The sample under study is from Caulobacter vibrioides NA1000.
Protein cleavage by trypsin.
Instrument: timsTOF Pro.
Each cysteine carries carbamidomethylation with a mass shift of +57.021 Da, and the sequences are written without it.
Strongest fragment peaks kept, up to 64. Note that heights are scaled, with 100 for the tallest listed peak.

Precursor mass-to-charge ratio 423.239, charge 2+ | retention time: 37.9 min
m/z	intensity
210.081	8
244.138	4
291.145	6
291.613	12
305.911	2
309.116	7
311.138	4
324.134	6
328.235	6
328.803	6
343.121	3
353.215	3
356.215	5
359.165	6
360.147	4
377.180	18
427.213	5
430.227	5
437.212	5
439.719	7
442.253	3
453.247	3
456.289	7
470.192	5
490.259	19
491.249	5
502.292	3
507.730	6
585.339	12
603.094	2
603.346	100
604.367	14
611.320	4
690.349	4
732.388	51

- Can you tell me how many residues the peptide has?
  7 residues long.

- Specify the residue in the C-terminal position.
  R, arginine.

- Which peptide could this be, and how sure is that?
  {"LELLSDR": "high, 98%"}

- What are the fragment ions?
  356.215	b(3)
359.165	y(3)-H2O
360.147	y(3)-NH3
377.180	y(3)
490.259	y(4)
585.339	y(5)-H2O
603.346	y(5)
732.388	y(6)

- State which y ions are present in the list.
  y3, y4, y5 and y6.

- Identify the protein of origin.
  DNA gyrase subunit A (gyrA, A0A0H3C8L4), residues 489 to 495.